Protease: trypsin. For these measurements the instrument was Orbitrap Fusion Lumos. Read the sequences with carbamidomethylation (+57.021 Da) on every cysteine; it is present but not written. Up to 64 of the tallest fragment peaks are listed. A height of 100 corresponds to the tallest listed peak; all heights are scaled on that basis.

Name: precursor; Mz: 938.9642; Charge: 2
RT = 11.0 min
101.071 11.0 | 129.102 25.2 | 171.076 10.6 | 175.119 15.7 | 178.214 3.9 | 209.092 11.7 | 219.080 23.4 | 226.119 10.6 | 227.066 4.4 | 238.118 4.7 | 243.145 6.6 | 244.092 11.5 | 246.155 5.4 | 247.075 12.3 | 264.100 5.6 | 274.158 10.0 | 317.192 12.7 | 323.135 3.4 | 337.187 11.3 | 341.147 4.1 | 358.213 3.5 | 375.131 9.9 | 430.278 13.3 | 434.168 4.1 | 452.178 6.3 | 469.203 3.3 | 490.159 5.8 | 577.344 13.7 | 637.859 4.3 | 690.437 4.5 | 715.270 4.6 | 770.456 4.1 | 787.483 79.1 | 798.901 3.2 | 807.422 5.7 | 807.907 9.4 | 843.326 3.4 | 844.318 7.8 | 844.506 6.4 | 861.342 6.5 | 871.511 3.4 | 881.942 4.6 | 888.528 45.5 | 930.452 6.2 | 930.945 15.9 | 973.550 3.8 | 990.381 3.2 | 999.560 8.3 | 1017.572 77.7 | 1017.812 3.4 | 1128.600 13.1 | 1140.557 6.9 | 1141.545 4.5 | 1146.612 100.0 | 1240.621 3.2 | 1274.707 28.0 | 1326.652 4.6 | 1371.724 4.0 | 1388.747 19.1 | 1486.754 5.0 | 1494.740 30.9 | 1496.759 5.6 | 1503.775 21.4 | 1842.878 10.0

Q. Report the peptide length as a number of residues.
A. It has 16 residues.

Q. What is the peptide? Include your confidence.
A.
1) DMQNNKEETPLFLAAR [99%]

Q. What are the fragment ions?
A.
1146.61: y10
787.48: y7
1017.57: y9
888.53: y8
1274.71: y11
219.08: a2
1388.75: y12
175.12: y1
577.34: y5
430.28: y4
1128.60: y10-H2O
317.19: y3
247.08: b2
101.07: imm. Q
375.13: b3
999.56: y9-H2O
243.15: internal NK
930.45: p-NH3²⁺
807.42: y14-NH3²⁺
246.16: y2
690.44: y6
637.86: y11²⁺
770.46: y7-NH3
1371.72: y12-NH3
358.21: internal PLF
871.51: y8-NH3
843.33: b7-NH3

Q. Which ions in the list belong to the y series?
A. y1, y2, y3, y4, y5, y6, y7, y8, y9, y10, y11 and y12.